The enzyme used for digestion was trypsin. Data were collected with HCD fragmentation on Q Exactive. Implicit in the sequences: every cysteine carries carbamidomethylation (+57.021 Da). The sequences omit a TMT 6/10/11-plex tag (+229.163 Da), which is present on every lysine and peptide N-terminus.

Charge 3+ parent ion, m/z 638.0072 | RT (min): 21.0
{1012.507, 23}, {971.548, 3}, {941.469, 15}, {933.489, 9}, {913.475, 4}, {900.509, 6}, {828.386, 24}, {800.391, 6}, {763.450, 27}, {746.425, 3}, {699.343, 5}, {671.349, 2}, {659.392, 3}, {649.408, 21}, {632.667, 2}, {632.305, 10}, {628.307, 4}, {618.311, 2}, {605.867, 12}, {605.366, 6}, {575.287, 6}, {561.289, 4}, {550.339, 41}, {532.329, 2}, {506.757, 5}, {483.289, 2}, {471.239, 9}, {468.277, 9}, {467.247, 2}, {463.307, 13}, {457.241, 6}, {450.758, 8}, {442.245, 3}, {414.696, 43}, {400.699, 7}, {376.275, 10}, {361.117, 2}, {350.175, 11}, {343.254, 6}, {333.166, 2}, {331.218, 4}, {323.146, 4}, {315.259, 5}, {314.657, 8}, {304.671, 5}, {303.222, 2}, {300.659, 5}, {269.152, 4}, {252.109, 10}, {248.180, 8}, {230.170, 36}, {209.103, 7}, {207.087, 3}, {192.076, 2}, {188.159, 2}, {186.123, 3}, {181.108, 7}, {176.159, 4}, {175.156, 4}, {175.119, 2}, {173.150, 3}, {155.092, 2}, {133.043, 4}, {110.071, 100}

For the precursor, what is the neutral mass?
It is 1911.000 Da, since (m/z − 1.00728) × 3 gives that value.

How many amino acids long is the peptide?
The peptide is 13 residues long.

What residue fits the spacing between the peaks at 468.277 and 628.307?
The gap comes to 160.030. The residue that fits is cysteine (C) with carbamidomethylation, residue mass 160.031.

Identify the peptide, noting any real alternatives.
THCAEIAHNVSSK - very strong

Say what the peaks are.
110.071 -> immonium H | 133.043 -> immonium C(cam) | 181.108 -> internal-AH-CO | 209.103 -> internal-AH | 230.170 -> intact tag | 252.109 -> internal-HN | 303.222 -> a1 | 314.657 -> b3(2+) | 323.146 -> internal-AHN | 331.218 -> b1 | 350.175 -> b4(2+) | 361.117 -> internal-CAE | 376.275 -> y1 | 414.696 -> b5(2+) | 442.245 -> y6-NH3(2+) | 450.758 -> y6(2+) | 463.307 -> y2 | 468.277 -> b2 | 471.239 -> b6(2+) | 506.757 -> b7(2+) | 532.329 -> y3-H2O | 550.339 -> y3 | 575.287 -> b8(2+) | 628.307 -> b3 | 632.305 -> b9(2+) | 649.408 -> y4 | 671.349 -> a4 | 699.343 -> b4 | 746.425 -> y5-NH3 | 763.450 -> y5 | 800.391 -> a5 | 828.386 -> b5 | 900.509 -> y6 | 913.475 -> a6 | 941.469 -> b6 | 971.548 -> y7 | 1012.507 -> b7

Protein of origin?
60S ribosomal protein L32 (rpl32, A0A669DY89), residues 109 to 121 (other genes whose proteins hold it: 1).

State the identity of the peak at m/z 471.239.
m/z 471.239 represents b6(2+), namely the first 6 residues (THCAEI), charge 2+.